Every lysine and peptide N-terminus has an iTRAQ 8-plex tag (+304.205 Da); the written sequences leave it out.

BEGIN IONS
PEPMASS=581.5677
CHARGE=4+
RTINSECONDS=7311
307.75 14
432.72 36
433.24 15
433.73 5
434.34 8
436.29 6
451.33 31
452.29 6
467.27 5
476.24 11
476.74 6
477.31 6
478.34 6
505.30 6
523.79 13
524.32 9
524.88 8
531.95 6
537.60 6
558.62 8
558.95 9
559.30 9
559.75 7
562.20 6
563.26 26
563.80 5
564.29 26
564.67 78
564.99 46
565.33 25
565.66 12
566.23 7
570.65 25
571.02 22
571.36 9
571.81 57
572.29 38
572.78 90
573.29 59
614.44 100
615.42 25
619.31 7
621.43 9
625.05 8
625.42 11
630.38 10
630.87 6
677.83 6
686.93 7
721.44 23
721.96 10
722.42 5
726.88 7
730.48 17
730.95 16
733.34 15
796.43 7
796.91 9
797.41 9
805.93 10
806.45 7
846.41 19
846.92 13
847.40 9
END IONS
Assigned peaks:
- 307.75: y_2++
- 451.33: y_1
- 452.29: y_1 M+1
- 505.30: b_2
- 523.79: b_8-H2O++
- 562.20: b_3
- 614.44: y_2
- 615.42: y_2 M+1
- 619.31: b_4
- 630.38: y_8++
- 686.93: y_9++
- 726.88: b_11++
- 730.48: y_10++
- 733.34: b_5
- 805.93: b_13++
- 846.41: b_6-H2O or b_14-H2O++
Best match: EAGGNMSIQFLGTVYK
Reliability: confident, 99%
PTMs: only the fixed ones
Chemical formula: C90[13C]14H167N25[15N]2O30S
Monoisotopic mass: 2322.2503 Da
Precursor mass error: -3.7 ppm
Explained intensity: 26%
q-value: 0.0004
Source protein: Propionyl-CoA carboxylase alpha chain, mitochondrial (PCCA, P05165)
Stretches of unproven order: E1-A2, Q9-L11, G12-T13

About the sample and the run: Origin (species): Homo sapiens. Experimental condition: material: brain frontal lobe extract; clinical group: non-dementia postmortem; extract: streptavidin affinity capture eluate with biotinylated somatostatin peptide baits; mixed baits: SST28, SST14, SST14Δ7–10 control. Digestion protease: trypsin. These are CID spectra acquired on Orbitrap Fusion ETD. Low-resolution MS/MS; allow 0.5 m/z on fragment masses.